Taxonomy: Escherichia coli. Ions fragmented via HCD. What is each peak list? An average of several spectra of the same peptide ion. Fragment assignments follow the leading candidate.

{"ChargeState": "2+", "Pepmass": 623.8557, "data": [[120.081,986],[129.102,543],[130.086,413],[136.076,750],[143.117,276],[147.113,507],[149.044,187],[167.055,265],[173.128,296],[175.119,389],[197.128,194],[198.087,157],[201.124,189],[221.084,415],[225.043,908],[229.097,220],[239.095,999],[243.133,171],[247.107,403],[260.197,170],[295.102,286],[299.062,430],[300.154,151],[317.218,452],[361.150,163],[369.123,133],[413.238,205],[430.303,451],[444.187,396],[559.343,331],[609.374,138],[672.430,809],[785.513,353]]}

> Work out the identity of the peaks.
147.113 (y1), 260.197 (y2), 317.218 (y3), 430.303 (y4), 559.343 (y5), 672.430 (y6), 785.513 (y7), 247.107 (b2), 361.150 (b3), 129.102 (y1-H2O), 130.086 (y1-NH3), 229.097 (b2-H2O), 444.187 (b4-H2O), 243.133 (int LE), 300.154 (int ELG), 413.238 (int LELG), 120.081 (imm. F)

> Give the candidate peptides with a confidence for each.
  (fo)-FANTLLELGIK (confidence 0.99)

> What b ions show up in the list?
b2 and b3.

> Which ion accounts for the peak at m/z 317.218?
You are looking at y3 at m/z 317.218, which corresponds to the last 3 residues (GIK), charge 1+.

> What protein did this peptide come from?
Acetyl-coenzyme A synthetase (acs, P27550), residues 120 to 130.